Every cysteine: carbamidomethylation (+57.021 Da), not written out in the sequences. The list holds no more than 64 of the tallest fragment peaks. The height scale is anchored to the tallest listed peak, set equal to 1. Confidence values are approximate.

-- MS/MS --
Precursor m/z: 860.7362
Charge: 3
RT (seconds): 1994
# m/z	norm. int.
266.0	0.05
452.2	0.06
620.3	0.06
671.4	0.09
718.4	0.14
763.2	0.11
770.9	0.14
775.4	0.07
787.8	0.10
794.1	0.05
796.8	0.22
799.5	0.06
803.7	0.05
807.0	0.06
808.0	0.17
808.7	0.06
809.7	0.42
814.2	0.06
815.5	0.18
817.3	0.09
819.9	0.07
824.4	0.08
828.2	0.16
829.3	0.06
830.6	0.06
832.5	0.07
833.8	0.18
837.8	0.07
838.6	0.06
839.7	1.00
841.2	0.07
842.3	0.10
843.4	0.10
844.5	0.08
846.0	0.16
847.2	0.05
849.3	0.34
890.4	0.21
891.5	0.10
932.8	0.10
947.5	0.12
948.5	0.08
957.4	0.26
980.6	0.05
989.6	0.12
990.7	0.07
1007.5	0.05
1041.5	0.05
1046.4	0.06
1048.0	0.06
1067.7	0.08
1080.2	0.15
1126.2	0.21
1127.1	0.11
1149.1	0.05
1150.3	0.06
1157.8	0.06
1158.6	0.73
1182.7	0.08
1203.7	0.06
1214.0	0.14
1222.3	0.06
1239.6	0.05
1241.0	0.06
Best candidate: unassigned

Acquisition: The specimen is from Mus musculus. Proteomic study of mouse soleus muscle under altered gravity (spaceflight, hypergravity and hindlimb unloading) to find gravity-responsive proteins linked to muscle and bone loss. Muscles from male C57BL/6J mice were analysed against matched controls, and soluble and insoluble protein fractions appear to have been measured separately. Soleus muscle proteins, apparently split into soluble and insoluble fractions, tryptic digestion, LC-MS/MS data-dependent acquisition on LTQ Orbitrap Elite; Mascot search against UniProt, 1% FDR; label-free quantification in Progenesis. The digest was prepared with trypsin. Measured on LTQ Orbitrap Elite (CID). Fragment tolerance: 0.5 m/z.